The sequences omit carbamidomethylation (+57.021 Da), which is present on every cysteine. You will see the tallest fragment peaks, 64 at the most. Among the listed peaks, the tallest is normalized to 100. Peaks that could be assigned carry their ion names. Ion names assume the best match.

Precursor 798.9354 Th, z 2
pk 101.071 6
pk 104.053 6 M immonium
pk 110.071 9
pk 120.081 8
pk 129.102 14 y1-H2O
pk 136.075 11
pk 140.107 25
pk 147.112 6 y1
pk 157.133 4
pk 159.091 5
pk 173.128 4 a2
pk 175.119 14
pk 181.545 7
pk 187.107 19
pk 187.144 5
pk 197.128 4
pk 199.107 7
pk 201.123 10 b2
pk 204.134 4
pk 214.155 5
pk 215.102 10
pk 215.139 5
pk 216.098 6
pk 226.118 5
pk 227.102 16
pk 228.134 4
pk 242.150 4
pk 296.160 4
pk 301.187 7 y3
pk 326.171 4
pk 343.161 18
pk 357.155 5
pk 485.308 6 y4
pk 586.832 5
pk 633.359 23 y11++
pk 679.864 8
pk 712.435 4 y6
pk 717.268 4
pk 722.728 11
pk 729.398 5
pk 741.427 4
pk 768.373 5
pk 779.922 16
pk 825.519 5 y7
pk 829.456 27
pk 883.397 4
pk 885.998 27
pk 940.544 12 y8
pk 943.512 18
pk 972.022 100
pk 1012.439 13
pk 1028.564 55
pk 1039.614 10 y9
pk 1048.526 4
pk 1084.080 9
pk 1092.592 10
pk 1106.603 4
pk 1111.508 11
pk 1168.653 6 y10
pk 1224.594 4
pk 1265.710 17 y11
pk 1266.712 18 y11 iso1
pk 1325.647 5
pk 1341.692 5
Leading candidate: ISMPEVDLNLK(+56.03)GPK
Estimated confidence: 90%
PTMs: propionylation on K11; Precursor error: -1.9 ppm; Share of listed intensity explained: 21%; Bond coverage: 10 of 13; Protein's organism: Homo sapiens

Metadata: Organisms in this study: Escherichia coli and Homo sapiens. Experimental condition: strain: A549; material: cells; treatment: 4% formaldehyde fixation; dose: 1 mM labeling reagent; time: 30 min labeling; medium: Ham's F-12K with 10% FBS. enzyme=trypsin. The peptide ions were fragmented by HCD; the mass spectrometer was Orbitrap Eclipse.